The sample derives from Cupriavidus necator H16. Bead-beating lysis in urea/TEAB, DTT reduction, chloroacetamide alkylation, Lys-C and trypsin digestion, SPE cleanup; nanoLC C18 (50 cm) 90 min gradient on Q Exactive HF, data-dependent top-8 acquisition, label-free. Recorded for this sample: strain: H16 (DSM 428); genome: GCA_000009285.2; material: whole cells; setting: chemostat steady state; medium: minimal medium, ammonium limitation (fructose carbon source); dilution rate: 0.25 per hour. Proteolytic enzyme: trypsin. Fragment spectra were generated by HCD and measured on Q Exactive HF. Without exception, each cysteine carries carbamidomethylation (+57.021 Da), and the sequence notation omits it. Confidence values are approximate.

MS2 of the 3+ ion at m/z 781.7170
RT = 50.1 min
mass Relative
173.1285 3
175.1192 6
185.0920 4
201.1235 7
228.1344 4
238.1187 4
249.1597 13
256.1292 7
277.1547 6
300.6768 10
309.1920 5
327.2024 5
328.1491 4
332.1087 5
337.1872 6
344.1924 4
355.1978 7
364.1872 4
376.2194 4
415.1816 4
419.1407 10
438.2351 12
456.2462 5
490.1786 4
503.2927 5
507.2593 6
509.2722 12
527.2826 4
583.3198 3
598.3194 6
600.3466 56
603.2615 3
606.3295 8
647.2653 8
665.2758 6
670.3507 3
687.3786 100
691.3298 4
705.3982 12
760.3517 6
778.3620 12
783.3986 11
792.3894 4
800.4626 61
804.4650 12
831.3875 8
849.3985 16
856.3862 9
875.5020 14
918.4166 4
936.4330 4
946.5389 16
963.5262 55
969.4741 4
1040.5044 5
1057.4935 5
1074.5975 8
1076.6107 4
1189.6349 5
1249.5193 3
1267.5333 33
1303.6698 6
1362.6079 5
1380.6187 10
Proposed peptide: SPETSYLASTDDIYISPSQIR
Probability correct: 0.99
Formula: C102H159N25O38; Cleavages seen: 13 of 20; From protein: Transcription termination factor Rho (rho, A0AAE5ZEC5); Position in protein: 67-87; Observed mass: 2342.129 Da; Order taken from the database: S1-P2, E3-T4, S5-Y6, T10-D12, S18-I20
Fragment ions:
y1	175.1192
y4	503.2927
y5	600.3466
y5(2+)	300.6768
y6	687.3786
y6(2+)	344.1924
y7	800.4626
y8	963.5262
y9	1076.6107
y14(2+)	783.3986
b2	185.0920
b4	415.1816
b6	665.2758
b7	778.3620
b8	849.3985
b9	936.4330
b12	1267.5333
b13	1380.6187
y5-NH3	583.3198
y6-NH3	670.3507
b6-H2O	647.2653
b7-H2O	760.3517
b8-H2O	831.3875
b9-H2O	918.4166
b12-H2O	1249.5193
b13-H2O	1362.6079
int. IS-CO	173.1285
int. IS	201.1235
int. YL-CO	249.1597
int. YL	277.1547
int. PET	328.1491
int. TDD	332.1087
int. SYL	364.1872
int. STDD	419.1407
int. PETSYL	691.3298